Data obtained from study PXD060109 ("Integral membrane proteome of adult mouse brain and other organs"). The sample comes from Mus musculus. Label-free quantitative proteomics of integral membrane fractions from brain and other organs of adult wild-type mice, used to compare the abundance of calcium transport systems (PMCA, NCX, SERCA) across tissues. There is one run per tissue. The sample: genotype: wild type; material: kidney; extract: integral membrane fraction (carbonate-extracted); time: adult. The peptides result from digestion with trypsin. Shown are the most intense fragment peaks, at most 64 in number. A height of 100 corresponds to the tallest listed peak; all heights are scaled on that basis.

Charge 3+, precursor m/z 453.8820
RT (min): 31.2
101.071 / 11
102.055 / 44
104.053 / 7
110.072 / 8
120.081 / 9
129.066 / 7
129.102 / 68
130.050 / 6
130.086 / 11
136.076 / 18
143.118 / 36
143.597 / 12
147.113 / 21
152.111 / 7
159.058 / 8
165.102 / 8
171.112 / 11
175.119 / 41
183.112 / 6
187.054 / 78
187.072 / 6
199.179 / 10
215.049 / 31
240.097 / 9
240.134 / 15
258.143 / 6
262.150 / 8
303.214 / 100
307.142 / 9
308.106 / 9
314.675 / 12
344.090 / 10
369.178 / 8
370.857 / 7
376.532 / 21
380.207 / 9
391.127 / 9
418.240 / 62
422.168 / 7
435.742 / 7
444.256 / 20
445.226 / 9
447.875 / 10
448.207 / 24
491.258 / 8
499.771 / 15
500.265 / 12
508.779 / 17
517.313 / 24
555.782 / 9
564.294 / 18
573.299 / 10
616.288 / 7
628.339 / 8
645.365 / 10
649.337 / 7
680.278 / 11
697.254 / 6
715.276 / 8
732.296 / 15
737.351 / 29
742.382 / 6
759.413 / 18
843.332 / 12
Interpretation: C(+39.99)AEEKNQVDKR 75%
Measured neutral mass: 1358.624 Da
Fragment matches:
101.071: imm. Q
102.055: imm. E
143.597: y2-NH3^2+
152.111: y2^2+
175.119: y1
187.054: a2
215.049: b2
240.134: int EK-H2O
258.143: int EK
303.214: y2
314.675: y5-NH3^2+
344.090: b3
380.207: y6^2+
418.240: y3
422.168: b7^2+
435.742: y7-NH3^2+
444.256: y7^2+
447.875: precursor-H2O^3+
448.207: precursor-NH3^3+
499.771: y8-H2O^2+
500.265: y8-NH3^2+
508.779: y8^2+
517.313: y4
564.294: y9-H2O^2+
573.299: y9^2+
628.339: y5-NH3
645.365: y5
715.276: b6
742.382: y6-NH3
759.413: y6
843.332: b7